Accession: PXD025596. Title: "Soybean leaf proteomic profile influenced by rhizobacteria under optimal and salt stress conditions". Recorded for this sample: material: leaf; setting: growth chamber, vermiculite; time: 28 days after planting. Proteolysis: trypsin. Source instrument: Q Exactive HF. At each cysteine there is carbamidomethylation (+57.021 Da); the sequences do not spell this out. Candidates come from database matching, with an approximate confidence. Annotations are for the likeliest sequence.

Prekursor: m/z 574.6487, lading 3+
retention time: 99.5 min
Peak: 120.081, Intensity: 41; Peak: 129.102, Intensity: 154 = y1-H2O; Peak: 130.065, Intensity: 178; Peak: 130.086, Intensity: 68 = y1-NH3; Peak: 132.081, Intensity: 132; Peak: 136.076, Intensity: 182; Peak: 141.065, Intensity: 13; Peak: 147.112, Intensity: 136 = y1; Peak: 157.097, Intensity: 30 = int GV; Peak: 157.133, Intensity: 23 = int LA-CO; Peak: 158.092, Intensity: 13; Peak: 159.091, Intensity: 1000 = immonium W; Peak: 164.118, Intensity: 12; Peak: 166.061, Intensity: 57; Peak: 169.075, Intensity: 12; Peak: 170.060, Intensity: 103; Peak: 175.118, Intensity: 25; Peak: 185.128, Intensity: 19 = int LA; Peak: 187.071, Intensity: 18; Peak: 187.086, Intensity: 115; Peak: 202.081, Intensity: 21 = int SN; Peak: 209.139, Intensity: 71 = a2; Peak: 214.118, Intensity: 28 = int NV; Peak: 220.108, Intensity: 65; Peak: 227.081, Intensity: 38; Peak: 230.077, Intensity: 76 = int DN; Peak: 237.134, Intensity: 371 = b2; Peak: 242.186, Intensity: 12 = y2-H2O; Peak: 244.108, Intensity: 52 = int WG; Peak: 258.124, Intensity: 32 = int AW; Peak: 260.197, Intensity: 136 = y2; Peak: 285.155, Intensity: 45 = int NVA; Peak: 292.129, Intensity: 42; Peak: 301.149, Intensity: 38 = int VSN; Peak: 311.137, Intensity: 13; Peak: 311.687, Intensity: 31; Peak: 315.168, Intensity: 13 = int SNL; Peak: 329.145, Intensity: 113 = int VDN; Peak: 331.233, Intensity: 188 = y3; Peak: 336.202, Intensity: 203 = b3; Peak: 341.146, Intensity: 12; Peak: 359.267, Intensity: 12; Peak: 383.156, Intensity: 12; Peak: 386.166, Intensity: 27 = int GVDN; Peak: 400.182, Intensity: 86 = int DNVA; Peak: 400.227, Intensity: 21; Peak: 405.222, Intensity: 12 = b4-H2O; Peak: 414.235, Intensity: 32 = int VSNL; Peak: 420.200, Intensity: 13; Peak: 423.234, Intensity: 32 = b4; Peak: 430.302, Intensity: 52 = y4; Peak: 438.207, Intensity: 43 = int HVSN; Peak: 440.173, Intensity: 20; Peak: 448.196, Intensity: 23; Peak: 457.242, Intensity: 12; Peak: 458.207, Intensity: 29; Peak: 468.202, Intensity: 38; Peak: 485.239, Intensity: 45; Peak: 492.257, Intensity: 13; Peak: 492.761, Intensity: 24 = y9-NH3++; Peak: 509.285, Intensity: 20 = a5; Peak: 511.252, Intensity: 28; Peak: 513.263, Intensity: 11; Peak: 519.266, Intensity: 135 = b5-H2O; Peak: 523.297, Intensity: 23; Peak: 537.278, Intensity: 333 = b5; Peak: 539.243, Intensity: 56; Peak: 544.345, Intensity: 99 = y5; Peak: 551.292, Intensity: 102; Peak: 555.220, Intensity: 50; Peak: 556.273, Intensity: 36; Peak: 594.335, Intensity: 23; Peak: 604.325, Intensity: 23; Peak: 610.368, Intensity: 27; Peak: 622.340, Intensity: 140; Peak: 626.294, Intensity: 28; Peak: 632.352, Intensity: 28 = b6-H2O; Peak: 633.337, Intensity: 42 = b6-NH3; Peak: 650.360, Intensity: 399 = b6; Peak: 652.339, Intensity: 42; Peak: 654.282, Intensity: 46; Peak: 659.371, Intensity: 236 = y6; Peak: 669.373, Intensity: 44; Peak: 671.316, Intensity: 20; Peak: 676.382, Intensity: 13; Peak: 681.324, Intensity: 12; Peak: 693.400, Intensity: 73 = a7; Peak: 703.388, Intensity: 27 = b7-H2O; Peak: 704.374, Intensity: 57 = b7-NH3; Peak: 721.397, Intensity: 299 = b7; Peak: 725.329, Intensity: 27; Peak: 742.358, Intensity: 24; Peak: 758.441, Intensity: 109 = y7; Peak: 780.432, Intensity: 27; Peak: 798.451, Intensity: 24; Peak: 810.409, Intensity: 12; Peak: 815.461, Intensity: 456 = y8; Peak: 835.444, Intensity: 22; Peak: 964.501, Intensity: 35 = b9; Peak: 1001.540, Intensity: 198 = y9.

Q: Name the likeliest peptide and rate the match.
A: VHVSNLAWGVDNVALK (0.99)